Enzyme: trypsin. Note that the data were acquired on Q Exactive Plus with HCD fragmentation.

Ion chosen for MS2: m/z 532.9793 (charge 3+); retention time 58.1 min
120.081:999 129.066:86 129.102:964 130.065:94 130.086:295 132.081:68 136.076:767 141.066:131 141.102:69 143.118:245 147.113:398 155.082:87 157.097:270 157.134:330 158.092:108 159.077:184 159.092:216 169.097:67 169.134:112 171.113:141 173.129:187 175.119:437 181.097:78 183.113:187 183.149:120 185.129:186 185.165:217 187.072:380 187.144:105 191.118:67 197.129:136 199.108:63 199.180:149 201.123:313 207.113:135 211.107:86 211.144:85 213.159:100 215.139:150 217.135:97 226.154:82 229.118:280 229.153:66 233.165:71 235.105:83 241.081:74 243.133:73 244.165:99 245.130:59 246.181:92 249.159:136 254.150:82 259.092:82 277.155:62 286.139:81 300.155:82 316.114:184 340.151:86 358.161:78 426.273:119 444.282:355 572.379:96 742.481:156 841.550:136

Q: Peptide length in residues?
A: 15 residues in total.

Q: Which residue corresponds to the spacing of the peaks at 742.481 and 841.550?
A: It works out to 99.069, which fits valine (V) (residue mass 99.068).

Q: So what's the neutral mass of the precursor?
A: Neutral mass: 1595.916 Da; formula: (m/z − 1.00728) × 3.

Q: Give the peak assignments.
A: 147.113 -> y1 +K; 246.181 -> y2 +V; 444.282 -> y4 +PT; 572.379 -> y5 +K; 742.481 -> y7 +GI; 841.550 -> y8 +V; 157.097 -> b2 +VG; 286.139 -> b3 +E; 130.086 -> y1-17; 229.153 -> y2-17; 426.273 -> y4-18; 129.102 -> a2; 316.114 -> int(GEE); 340.151 -> int(EEV-18); 358.161 -> int(EEV)

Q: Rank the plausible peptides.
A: VGEEVEIVGIKPTVK (high)